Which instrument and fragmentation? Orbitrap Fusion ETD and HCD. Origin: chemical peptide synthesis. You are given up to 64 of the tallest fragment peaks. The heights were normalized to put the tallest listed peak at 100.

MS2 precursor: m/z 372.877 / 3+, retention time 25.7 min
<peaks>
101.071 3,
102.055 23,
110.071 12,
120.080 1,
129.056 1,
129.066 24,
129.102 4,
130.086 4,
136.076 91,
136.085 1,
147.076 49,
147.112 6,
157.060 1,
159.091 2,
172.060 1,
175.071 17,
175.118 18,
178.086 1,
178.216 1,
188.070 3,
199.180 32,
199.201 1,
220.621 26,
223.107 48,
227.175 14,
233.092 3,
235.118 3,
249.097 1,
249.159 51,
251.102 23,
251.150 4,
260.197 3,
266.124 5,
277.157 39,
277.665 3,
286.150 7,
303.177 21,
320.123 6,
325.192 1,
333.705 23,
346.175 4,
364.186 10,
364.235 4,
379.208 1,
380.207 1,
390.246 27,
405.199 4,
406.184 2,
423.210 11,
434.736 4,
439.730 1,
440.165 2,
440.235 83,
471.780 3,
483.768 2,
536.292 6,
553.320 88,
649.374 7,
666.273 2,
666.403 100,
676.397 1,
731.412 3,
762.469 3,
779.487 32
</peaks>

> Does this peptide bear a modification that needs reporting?
None.

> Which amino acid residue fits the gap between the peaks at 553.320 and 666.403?
A residue mass of 113.084, that of leucine or isoleucine (L/I), matches the observed gap of 113.083.

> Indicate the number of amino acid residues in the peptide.
Its length is 9 residues.

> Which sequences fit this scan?
SSYLLIHQR (highly likely, 95%) / SSYLIIHQR (less likely, 5%)
These differ only by I and L, which have the same mass.

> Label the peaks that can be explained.
175.12: y_1, 303.18: y_2, 440.24: y_3, 220.62: y_3++, 553.32: y_4, 666.40: y_5, 333.71: y_5++, 779.49: y_6, 390.25: y_6++, 471.78: y_7++, 175.07: b_2, 286.15: y_2-NH3, 423.21: y_3-NH3, 536.29: y_4-NH3, 649.37: y_5-NH3, 325.19: y_5-NH3++, 157.06: b_2-H2O, 320.12: b_3-H2O, 147.08: a_2, 199.18: int(LL-CO), 223.11: int(SY-CO), 227.18: int(LL), 233.09: int(SY-H2O), 249.16: int(YL-CO), 251.10: int(SY), 251.15: int(IH), 266.12: int(HQ), 277.16: int(YL), 346.18: int(SYL-H2O), 364.19: int(SYL), 364.24: int(LIH), 379.21: int(IHQ), 101.07: immonium Q, 110.07: immonium H, 136.08: immonium Y

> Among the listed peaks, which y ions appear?
y1, y2, y3, y4, y5, y6 and y7.